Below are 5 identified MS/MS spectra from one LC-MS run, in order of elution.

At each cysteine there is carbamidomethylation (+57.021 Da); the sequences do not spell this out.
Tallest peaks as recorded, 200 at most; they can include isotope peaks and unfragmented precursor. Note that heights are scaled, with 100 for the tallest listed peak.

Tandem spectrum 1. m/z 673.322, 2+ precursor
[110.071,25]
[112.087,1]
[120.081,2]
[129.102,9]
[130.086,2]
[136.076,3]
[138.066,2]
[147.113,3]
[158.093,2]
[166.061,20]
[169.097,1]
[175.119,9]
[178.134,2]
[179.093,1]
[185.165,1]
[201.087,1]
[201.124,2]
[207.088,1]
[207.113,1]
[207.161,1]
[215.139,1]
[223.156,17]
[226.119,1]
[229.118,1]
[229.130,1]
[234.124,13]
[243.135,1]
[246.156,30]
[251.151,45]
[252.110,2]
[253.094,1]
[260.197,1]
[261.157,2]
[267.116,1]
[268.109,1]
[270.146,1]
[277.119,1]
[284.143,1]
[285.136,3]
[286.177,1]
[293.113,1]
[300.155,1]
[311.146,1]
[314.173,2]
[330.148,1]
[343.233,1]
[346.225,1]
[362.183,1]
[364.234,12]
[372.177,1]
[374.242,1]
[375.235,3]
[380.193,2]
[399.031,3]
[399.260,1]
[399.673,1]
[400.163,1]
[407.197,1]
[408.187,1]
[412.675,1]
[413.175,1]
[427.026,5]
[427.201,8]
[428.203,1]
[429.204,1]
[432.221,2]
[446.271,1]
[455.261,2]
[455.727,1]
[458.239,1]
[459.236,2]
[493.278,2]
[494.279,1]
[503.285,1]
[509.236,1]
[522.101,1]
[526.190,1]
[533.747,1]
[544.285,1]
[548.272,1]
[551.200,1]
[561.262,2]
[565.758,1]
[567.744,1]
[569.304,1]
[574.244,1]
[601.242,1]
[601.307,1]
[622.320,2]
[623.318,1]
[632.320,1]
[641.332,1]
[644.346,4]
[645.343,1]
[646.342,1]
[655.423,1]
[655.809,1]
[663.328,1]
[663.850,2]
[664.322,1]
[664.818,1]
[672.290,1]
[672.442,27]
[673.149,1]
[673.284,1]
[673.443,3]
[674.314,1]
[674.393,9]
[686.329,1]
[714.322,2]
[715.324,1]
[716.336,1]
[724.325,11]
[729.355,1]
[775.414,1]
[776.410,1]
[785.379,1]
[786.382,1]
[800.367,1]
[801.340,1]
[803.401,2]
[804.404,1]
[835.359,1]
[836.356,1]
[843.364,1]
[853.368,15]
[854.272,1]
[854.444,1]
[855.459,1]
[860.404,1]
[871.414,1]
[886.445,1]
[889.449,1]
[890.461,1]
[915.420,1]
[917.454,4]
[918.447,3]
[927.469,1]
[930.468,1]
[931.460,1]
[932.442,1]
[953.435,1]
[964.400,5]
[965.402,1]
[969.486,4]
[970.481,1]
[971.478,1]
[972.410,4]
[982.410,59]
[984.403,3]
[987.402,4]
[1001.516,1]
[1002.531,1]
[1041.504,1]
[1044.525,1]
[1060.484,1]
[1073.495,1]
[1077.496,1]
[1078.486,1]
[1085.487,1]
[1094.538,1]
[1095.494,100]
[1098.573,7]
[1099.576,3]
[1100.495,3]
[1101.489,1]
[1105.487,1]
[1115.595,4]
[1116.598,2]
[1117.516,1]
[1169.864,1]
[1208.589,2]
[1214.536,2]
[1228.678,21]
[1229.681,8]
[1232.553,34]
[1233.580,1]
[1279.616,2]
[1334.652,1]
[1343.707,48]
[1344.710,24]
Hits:
  HNGEYLEELNK, probable, 90%
Elemental formula: C58H88N16O21
Explained intensity: 9%
Measured neutral mass: 1344.629 Da
What each peak is: immonium H 110.071, y1-H2O 129.102, y1-NH3 130.086, immonium Y 136.076, y1 147.113, b2 252.110, y2 261.157, y3 374.242, b7-H2O^2 413.175, y4 503.285, b5 601.242, y5 632.320, p-H2O^2 664.322, p-NH3^2 664.818, a6 686.329, b6 714.322, b6+i 715.324, b7 843.364, b8 972.410, b9 1085.487, y9 1094.538, y10 1208.589

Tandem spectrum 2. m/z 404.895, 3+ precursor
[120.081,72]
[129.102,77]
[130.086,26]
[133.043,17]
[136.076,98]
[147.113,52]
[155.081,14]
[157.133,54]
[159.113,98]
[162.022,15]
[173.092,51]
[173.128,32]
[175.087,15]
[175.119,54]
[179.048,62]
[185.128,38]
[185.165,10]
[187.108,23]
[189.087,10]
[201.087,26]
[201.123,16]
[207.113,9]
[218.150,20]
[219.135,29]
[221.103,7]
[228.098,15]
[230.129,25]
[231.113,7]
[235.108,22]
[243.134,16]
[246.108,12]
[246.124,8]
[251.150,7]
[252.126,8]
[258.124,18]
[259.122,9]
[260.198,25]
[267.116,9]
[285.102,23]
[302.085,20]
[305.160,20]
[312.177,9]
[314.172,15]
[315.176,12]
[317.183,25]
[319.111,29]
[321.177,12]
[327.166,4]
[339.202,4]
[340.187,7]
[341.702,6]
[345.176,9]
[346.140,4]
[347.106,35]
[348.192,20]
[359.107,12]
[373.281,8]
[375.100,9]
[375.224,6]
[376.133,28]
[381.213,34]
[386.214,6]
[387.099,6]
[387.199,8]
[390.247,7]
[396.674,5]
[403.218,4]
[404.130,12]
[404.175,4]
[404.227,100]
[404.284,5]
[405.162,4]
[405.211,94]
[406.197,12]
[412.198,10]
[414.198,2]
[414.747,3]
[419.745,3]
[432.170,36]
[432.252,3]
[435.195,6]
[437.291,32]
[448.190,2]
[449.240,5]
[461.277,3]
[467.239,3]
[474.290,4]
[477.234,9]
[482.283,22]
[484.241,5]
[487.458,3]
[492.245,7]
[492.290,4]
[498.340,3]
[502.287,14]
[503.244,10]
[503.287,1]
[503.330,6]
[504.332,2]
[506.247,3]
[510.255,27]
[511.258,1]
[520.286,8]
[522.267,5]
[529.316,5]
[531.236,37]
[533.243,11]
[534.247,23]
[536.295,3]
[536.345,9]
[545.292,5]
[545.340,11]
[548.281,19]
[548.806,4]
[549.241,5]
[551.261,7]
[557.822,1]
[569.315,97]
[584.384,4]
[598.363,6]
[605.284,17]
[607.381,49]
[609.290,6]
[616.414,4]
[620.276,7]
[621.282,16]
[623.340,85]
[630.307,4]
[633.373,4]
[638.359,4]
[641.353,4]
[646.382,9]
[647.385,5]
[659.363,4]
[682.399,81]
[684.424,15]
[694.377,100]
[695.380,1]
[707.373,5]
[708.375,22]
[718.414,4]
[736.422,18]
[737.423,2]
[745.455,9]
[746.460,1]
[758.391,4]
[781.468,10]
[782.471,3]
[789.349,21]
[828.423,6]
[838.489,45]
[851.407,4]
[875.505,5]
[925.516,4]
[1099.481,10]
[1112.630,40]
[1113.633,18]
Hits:
  SVTSGVISGLHR, secure, 99%
Elemental formula: C51H89N17O17
Explained intensity: 16%
Measured neutral mass: 1211.663 Da
What each peak is: a2 159.113, y1 175.119, b2 187.108, y2 312.177, y6^2 341.702, b5-H2O 414.198, y8^2 419.745, y4 482.283, y5 569.315, y6 682.399, y7 781.468, y7+i 782.471, y8 838.489, y9 925.516

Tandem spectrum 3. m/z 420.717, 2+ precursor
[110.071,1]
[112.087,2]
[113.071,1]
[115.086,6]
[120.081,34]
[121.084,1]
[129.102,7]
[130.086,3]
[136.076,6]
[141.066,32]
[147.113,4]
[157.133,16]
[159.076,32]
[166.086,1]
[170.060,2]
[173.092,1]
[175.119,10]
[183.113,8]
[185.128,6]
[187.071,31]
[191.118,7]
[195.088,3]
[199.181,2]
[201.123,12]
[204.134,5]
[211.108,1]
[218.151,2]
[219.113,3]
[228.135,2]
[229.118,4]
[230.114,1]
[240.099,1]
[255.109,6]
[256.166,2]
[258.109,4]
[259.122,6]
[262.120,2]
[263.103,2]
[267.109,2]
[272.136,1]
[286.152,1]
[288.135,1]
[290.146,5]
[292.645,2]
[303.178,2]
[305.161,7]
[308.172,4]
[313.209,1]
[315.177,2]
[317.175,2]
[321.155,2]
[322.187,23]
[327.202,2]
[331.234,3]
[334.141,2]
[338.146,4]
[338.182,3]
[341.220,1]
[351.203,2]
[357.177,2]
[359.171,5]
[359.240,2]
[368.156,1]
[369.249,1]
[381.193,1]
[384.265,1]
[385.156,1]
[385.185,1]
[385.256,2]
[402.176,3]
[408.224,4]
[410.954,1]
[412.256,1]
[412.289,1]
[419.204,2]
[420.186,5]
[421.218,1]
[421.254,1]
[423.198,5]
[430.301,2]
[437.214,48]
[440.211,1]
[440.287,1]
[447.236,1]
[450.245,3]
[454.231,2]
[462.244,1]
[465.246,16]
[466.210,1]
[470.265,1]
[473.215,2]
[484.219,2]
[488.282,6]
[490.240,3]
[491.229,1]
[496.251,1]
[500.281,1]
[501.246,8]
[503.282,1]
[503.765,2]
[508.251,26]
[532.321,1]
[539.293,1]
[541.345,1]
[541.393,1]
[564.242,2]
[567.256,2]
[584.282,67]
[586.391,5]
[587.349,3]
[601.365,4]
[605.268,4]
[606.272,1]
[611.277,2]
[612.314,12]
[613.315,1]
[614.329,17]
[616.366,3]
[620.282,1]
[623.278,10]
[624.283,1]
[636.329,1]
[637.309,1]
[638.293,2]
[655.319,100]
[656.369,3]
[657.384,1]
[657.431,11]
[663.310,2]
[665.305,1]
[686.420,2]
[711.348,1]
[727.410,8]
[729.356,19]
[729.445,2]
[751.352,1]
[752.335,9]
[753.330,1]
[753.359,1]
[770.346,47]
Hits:
  EVFGGFGK, probable, 90%
Elemental formula: C40H57N9O11
Explained intensity: 12%
Measured neutral mass: 839.419 Da
What each peak is: immonium F 120.081, immonium F+i 121.084, y1-H2O 129.102, y1-NH3 130.086, y1 147.113, a2 201.123, y2 204.134, b2-H2O 211.108, b2 229.118, y3 351.203, y4 408.224, y5 465.246, y6 612.314, y6+i 613.315

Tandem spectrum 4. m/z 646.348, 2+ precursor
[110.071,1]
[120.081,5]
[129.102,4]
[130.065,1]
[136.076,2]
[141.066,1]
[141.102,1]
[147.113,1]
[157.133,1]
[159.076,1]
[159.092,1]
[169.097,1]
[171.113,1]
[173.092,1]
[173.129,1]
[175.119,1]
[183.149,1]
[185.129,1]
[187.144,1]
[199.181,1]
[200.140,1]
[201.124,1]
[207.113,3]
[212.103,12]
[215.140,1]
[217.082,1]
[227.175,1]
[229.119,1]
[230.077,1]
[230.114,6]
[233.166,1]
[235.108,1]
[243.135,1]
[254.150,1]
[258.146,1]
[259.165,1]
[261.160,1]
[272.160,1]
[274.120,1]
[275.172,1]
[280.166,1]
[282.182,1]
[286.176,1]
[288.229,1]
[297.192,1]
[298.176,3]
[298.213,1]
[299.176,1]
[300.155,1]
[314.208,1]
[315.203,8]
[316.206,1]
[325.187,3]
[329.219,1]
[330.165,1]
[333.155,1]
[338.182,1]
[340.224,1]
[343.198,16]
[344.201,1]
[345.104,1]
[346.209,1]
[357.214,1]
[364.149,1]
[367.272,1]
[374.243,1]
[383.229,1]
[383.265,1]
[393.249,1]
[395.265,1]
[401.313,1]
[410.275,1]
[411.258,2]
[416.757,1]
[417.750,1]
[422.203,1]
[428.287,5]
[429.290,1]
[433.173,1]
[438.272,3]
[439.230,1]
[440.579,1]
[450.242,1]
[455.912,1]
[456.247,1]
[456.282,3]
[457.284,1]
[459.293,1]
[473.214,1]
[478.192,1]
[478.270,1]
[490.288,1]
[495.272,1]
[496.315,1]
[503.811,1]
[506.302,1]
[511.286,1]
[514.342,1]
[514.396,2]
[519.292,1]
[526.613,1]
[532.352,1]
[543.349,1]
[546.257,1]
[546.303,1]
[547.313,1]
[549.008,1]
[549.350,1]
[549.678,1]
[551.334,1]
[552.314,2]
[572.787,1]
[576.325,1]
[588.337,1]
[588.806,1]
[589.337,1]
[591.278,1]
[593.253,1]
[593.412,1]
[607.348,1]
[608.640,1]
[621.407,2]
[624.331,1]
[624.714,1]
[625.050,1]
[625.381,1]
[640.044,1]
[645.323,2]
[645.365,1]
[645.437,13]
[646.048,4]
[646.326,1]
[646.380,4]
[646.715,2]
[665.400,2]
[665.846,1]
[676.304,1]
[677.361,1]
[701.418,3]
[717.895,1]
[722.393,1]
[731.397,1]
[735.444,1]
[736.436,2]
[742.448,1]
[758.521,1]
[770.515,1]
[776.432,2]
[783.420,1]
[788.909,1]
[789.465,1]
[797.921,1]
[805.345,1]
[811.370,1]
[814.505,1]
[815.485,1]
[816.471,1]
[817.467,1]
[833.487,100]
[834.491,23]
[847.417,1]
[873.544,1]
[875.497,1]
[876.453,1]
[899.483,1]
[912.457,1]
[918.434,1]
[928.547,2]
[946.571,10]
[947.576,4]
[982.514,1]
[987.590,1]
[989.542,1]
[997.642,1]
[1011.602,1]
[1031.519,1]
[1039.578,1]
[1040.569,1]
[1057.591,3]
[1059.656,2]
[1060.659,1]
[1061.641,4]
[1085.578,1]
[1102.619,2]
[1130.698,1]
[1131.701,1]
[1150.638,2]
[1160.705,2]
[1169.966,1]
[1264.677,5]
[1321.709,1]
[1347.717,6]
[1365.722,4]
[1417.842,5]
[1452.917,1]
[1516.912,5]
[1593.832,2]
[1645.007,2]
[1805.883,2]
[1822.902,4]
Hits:
  SFENLLELAQK, probable, 90%
Elemental formula: C58H94N14O19
Explained intensity: 7%
Measured neutral mass: 1290.681 Da
What each peak is: immonium F 120.081, y1-H2O 129.102, y1 147.113, a2 207.113, b2 235.108, y2-NH3 258.146, y2 275.172, y3 346.209, b3 364.149, y4 459.293, b4 478.192, y5 588.337, y5+i 589.337, b5 591.278, y6 701.418, y7 814.505, y8 928.547, y9-H2O 1039.578, y9 1057.591
Probable co-eluting peptide: GSFKVSAVVGGLVKTIM[Oxidation]VK, 3+, precursor 646.05. Ions: y4 506.302, b5 519.292, y5 607.348, b7 677.361, y6 735.444, b8 776.432, b9 875.497, b11 989.542, y10 1061.641, b12 1102.619, y11 1160.705, y14 1417.842, y15 1516.912, y16 1645.007

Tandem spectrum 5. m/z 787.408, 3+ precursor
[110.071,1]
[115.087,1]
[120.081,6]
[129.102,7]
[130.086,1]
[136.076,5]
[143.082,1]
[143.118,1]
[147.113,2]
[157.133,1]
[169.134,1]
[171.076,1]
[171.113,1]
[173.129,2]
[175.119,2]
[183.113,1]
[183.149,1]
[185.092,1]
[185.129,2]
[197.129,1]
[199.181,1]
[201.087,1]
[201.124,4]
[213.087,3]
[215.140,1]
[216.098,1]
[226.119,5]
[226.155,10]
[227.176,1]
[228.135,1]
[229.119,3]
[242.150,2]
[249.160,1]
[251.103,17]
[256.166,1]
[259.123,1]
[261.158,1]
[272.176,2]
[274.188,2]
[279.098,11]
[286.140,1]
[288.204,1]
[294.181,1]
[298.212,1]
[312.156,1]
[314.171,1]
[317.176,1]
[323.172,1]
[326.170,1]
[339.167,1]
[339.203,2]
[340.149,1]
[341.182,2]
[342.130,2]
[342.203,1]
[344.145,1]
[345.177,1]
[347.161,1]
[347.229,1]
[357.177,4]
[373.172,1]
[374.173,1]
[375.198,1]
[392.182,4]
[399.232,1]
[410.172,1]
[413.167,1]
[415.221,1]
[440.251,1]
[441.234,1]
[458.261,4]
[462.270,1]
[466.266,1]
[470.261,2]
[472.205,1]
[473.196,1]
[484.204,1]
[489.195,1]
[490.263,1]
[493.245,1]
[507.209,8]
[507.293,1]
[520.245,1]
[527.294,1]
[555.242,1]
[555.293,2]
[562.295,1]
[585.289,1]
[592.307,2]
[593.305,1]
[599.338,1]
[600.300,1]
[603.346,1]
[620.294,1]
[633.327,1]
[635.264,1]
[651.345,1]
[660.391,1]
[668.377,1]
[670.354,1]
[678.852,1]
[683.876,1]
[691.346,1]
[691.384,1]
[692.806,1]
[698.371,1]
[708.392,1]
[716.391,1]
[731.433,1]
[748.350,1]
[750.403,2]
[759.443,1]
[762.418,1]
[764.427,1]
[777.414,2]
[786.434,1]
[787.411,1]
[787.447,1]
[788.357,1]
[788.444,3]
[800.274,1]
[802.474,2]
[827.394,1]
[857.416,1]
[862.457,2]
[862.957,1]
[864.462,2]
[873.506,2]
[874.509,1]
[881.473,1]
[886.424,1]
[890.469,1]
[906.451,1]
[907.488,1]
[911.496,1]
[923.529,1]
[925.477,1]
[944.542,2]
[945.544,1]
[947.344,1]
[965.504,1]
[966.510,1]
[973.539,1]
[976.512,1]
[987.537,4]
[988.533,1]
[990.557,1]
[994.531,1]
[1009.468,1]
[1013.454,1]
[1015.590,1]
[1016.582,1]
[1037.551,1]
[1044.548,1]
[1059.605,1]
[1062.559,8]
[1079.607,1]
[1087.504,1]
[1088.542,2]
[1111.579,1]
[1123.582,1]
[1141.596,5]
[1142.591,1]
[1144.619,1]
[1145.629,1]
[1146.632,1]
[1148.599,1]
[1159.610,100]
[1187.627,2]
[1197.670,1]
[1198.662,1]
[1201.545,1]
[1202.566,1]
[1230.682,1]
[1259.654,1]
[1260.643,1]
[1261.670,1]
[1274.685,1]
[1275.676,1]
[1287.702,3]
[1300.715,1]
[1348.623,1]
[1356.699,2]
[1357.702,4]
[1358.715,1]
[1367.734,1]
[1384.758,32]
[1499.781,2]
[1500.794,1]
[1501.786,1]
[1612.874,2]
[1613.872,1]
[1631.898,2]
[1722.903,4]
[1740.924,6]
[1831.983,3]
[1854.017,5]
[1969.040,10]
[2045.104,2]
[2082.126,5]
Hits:
  DYIDIQIDPKPPTNFLSEVR, secure, 99%
Elemental formula: C107H166N26O34
Explained intensity: 67%
Measured neutral mass: 2359.202 Da
What each peak is: immonium F 120.081, immonium Y 136.076, LS-CO internal 173.129, y1 175.119, LS-H2O internal 183.113, DP-CO internal 185.092, LS internal 201.124, DP internal 213.087, TN internal 216.098, PK internal 226.155, ID internal 229.119, IQ internal 242.150, a2 251.103, FL internal 261.158, y2 274.188, b2 279.098, IDP internal 326.170, DPK internal 341.182, IDI internal 342.203, DIQ internal 357.177, b3 392.182, IDIQ internal 470.261, b4-H2O 489.195, y4 490.263, b4 507.209, b10-H2O^2 592.307, y5 603.346, b5 620.294, PPTNFL internal 670.354, y12-H2O^2 683.876, b6 748.350, p^3 787.411, y15-NH3^2 862.457, y15-NH3^2+i 862.957, y7 864.462, y8 965.504, y8+i 966.510, y17-NH3^2 976.512, y9-H2O 1044.548, y9 1062.559, y10-H2O 1141.596, y10-H2O+i 1142.591, y10 1159.610, y11 1287.702, y12-NH3 1367.734, y12 1384.758, y13 1499.781, y13+i 1500.794, y13+2i 1501.786, y14 1612.874, y14+i 1613.872, y15-H2O 1722.903, y15 1740.924, y16 1854.017, y17 1969.040, y18 2082.126
Probable co-eluting peptide: YEGGDYDFLTPLPQAVVAQM[Oxidation]K, 3+, precursor 786.71. Ions: y1 147.113, y4 493.245, y6 691.384, y7 762.418, b7 800.274, b8 947.344, y11 1197.670

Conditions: The sample was digested using trypsin. Instrument | Orbitrap Exploris 480.